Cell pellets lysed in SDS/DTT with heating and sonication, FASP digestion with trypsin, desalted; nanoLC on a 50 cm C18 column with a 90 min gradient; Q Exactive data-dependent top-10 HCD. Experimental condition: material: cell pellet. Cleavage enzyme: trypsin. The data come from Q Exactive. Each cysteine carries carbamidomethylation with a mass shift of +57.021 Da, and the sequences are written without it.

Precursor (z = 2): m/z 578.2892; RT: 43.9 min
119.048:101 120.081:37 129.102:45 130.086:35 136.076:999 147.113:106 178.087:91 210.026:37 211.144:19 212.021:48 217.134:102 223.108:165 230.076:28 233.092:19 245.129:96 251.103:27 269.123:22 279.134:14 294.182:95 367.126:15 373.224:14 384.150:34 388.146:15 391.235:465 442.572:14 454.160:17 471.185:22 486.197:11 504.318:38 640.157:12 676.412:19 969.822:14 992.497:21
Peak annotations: 147.113 -> y1+ +K | 294.182 -> y2+ +F | 391.235 -> y3+ +P | 504.318 -> y4+ +L | 992.497 -> y9+ | 251.103 -> b2+ +YS | 129.102 -> y1-H2O+ | 130.086 -> y1-NH3+ | 373.224 -> y3-H2O+ | 233.092 -> b2-H2O+ | 223.108 -> a2+ | 211.144 -> LP internal | 217.134 -> PF-CO internal | 230.076 -> DN internal | 245.129 -> PF internal | 388.146 -> SDNA internal | 120.081 -> imm F | 136.076 -> imm Y
Best match: YSDNATLPFK (prob. 99%)
Mass error: +2.6 ppm; Bond coverage: 6 of 9; Residues whose order the peaks leave open: D3-T6